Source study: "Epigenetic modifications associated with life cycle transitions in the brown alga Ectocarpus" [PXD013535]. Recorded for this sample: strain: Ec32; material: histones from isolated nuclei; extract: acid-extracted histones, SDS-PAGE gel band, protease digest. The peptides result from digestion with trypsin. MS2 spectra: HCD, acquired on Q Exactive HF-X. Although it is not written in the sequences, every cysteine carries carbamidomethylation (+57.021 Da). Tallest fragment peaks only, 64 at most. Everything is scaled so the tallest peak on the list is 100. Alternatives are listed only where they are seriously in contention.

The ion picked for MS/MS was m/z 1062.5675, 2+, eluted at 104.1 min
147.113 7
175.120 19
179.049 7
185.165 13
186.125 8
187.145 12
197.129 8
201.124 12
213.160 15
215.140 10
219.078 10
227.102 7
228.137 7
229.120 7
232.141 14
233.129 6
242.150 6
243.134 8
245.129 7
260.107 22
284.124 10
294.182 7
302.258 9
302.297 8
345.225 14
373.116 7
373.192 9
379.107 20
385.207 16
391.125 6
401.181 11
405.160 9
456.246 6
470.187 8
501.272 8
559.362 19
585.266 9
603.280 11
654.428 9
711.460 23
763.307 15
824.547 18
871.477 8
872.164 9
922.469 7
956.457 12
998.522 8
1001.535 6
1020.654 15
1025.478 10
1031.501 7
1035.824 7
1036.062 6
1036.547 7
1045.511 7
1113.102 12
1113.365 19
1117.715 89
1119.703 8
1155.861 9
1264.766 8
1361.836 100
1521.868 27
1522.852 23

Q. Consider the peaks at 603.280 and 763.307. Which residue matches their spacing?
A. Difference 160.027, in line with cysteine (C) with carbamidomethylation (residue mass 160.031).

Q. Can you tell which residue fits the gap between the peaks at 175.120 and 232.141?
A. Delta = 57.021; match: glycine (G) (residue mass 57.021).

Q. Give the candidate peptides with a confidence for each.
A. LVGDW[Dioxidation]CPFPPVLGPLVLGR (prob. 0.90)

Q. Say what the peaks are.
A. y13 (1361.836); y11 (1117.715); y14 (1521.868); y7 (711.460); int W[Dioxidation]C (379.107); y11 2+ (559.362); y1 (175.120); y8 (824.547); b4 (385.207); b6 (763.307); y10 (1020.654); b2 (213.160); y3 (345.225); y2 (232.141); a2 (185.165); b5 (603.280); y6 (654.428); int CPF (405.160); b5-H2O (585.266); y12 (1264.766); int PV (197.129); int PF (245.129); int PPV (294.182); int GDW[Dioxidation] (391.125)

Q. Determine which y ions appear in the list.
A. y1, y2, y3, y6, y7, y8, y10, y11, y12, y13 and y14.